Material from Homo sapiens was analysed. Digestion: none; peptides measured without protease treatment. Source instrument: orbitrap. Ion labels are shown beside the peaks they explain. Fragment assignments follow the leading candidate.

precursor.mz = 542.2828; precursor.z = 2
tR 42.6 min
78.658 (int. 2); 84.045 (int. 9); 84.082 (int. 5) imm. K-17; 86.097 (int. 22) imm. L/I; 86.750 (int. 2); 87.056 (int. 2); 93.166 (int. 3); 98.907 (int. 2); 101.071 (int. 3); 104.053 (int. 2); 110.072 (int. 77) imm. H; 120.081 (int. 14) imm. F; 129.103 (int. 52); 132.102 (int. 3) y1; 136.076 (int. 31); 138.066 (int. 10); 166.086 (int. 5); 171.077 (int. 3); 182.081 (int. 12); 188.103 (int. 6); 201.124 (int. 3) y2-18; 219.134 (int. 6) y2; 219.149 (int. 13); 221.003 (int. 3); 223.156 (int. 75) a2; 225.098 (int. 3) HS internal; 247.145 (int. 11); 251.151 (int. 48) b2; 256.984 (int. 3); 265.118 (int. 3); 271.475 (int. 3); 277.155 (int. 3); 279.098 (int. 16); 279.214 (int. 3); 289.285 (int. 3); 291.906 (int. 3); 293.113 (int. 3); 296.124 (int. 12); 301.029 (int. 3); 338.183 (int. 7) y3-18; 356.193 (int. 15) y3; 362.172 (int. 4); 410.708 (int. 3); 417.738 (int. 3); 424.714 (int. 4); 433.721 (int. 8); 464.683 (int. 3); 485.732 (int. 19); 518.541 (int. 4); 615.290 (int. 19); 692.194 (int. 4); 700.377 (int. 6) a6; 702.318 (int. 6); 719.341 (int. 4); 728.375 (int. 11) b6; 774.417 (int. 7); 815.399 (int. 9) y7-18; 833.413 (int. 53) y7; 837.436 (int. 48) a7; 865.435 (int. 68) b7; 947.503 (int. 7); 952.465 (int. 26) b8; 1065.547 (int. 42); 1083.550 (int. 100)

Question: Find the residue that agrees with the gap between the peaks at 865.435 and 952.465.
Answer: Delta = 87.030; match: serine (S) (residue mass 87.032).

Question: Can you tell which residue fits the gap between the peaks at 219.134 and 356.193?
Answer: They sit 137.059 apart, and that matches histidine (H) (residue mass 137.059).

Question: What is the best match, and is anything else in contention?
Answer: HIKDSFHSL
Assignment confidence: confident

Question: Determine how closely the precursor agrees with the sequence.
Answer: +0.1 ppm, based on a calculated m/z of 542.2827.

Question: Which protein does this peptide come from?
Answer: Protein max (MAX, P61244), residues 38 to 46.

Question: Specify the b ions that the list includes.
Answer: b2, b6, b7 and b8.

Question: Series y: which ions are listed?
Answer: y1, y2, y3 and y7.